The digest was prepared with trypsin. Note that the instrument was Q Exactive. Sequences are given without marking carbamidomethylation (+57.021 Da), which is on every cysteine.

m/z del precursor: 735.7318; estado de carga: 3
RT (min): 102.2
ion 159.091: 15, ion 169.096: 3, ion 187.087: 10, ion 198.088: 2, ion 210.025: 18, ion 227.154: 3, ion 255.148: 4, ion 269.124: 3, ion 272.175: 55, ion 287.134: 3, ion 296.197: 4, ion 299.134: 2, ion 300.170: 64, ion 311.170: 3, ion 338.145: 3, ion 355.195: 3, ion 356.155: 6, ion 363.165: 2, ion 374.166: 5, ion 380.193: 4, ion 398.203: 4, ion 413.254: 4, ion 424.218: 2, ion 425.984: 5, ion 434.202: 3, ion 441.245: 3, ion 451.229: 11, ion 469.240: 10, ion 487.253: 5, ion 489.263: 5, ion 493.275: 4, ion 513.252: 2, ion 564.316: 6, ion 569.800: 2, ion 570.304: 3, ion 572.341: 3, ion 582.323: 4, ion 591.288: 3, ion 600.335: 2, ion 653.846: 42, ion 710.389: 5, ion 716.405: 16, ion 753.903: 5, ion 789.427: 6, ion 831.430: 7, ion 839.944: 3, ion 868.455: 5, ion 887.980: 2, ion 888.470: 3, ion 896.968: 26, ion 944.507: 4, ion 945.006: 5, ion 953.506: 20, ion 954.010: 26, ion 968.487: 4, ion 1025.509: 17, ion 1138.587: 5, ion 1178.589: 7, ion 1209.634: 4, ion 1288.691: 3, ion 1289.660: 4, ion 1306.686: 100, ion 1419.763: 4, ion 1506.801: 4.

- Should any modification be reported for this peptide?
  No.

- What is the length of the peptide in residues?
  Its length is 22 residues.

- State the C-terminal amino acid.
  K = lysine.

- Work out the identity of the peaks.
  489.263 [y5], 716.405 [y7], 831.430 [y8], 968.487 [y9], 1025.509 [y10], 1138.587 [y11], 569.800 [y11^2+], 1209.634 [y12], 1306.686 [y13], 653.846 [y13^2+], 1419.763 [y14], 710.389 [y14^2+], 1506.801 [y15], 753.903 [y15^2+], 789.427 [y16^2+], 839.944 [y17^2+], 868.455 [y18^2+], 896.968 [y19^2+], 953.506 [y20^2+], 300.170 [b2], 413.254 [b3], 1289.660 [y13-NH3], 944.507 [y20-H2O^2+], 272.175 [a2], 169.096 [internal-PA], 287.134 [internal-GGTA], 591.288 [internal-PALGHD], 159.091 [Imm-W], 570.304 [y11^2+ 13C], 945.006 [y20-H2O^2+ 13C], 954.010 [y20^2+ 13C]

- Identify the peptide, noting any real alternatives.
  IWLGGTASIPALGHDARPSTGK (prob. 0.99)